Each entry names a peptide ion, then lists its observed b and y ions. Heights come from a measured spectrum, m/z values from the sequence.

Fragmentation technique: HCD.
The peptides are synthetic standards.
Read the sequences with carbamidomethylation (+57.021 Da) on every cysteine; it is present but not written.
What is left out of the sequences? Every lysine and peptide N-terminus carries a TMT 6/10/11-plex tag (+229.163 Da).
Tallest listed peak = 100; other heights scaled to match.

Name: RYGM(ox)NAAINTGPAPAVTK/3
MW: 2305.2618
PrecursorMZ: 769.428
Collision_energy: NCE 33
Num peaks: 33
372.7445 75 y5²⁺
376.2757 20 y1
386.2713 3 b1
408.2631 4 y6²⁺
434.2209 2 b5²⁺
456.7894 8 y7²⁺
469.7394 7 b6²⁺
477.3234 53 y2
485.3002 5 y8²⁺
505.2580 23 b7²⁺
535.8240 2 y9²⁺
561.8000 16 b8²⁺
576.3918 32 y3
618.8215 26 b9²⁺
647.4290 18 y4
669.3453 16 b10²⁺
697.8560 42 b11²⁺
744.4817 100 y5
746.3824 7 b12²⁺
781.9010 25 b13²⁺
815.5188 10 y6
865.9459 3 b15²⁺
912.5716 16 y7
915.4801 1 b16²⁺
969.5930 11 y8
1009.5087 3 b7
1070.6407 4 y9
1122.5928 3 b8
1184.6836 3 y10
1236.6356 2 b9
1337.6833 1 b10
1394.7048 3 b11
1562.7947 1 b13

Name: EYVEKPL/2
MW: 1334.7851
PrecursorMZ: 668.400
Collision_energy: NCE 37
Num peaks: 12
229.1547 15 y2
359.2128 61 b1
522.2761 43 b2
554.3262 100 b5²⁺
586.4125 30 y3
602.8525 8 b6²⁺
621.3445 35 b3
715.4551 22 y4
750.3871 49 b4
814.5236 13 y5
977.5869 21 y6
1107.6450 6 b5

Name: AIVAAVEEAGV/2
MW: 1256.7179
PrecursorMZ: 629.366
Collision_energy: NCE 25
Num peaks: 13
118.0863 6 y1
175.1077 15 y2
246.1448 22 y3
375.1874 5 y4
504.2300 3 y5
513.3598 10 b3
584.3969 18 b4
655.4340 84 b5
754.5024 100 b6
883.5450 42 b7
1012.5876 29 b8
1083.6248 4 b9
1140.6462 5 b10

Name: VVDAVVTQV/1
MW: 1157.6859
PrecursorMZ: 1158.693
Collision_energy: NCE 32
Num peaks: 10
246.1448 1 y2
329.2386 27 b1
347.1925 2 y3
428.3070 20 b2
543.3340 77 b3
614.3711 79 b4
713.4395 100 b5
812.5079 61 b6
913.5556 17 b7
1041.6141 7 b8